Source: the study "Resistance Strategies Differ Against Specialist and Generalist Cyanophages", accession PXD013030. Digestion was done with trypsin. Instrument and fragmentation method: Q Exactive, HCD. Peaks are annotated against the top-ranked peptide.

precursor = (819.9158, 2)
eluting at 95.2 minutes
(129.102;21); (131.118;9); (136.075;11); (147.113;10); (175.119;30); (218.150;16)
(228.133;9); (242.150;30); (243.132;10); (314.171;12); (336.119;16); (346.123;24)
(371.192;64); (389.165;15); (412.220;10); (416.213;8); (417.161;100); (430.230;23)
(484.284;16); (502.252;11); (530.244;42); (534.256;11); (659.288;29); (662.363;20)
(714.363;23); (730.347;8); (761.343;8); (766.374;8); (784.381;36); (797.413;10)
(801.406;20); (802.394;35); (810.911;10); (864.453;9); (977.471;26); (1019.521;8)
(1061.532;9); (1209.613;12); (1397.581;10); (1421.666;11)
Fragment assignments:
  129.102 y1-18
  136.075 imm(Y)
  147.113 y1
  218.150 y2
  412.220 b4
  430.230 y4
  662.363 b6
  810.911 prec-18^2+
  977.471 y8
  1209.613 b10
Candidates, best first: {"AKPDIHPTWYPDAK": "85%", "PKADIHPTWYPDAK": "5%"}
Calculated monoisotopic mass: 1637.8202 Da
Intensity explained: 20%
Order not fixed by the main ion series: A1-D4, I5-H6, P7-Y10, P11-D12